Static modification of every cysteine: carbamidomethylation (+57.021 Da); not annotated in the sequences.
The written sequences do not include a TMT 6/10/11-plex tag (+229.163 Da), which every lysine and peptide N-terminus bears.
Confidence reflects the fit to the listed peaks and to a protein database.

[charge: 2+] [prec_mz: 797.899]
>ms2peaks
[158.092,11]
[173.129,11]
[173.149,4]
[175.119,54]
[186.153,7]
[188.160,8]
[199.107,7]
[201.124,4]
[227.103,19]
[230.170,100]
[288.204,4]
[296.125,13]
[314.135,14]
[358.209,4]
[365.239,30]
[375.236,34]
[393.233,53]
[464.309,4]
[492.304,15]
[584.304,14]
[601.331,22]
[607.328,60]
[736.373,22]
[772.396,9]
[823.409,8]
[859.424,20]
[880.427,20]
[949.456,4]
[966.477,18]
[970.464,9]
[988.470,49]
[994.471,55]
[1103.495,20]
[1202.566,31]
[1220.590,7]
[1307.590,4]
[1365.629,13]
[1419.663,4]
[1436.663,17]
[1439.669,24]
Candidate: YVDESGNPESIR
Estimated probability: 99%
Close rivals: n/a
Mods: only the fixed ones | Calculated monoisotopic mass: 1593.7838 Da | Backbone bonds with an ion: 10 of 11 | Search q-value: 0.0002 | From protein: Ribosomal protein S6 kinase alpha-3 (RPS6KA3, P51812) | Organism: Homo sapiens | Residues whose order the peaks leave open: P8-E9
Ions assigned:
ion	m/z
whole tag	230.170
b3	607.328
b7	994.471
y1	175.119
b1	393.233
y9	988.470
y3	375.236
y11	1202.566
a1	365.239
b4	736.373
y5	601.331
y8	859.424
y10	1103.495
b6	880.427
internal PE	227.103
a7	966.477
b2	492.304
internal PES	314.135
y5-NH3	584.304
internal PES-H2O	296.125
y1-NH3	158.092
internal SI-CO	173.129
y9-H2O	970.464
y7	772.396
b5	823.409
internal PE-CO	199.107
a2	464.309
y3-NH3	358.209
internal SI	201.124
y2	288.204
b10	1307.590

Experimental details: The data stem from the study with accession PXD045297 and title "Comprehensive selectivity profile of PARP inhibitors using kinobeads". Biological source: Homo sapiens. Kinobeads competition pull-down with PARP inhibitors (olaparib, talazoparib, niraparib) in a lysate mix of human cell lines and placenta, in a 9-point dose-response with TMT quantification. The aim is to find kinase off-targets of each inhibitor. Conditions of this sample: material: lysate mix of HEK293, K-562, HepG2 cells and placenta; method: kinobeads pull-down, TMT labelled. The sample was digested using trypsin.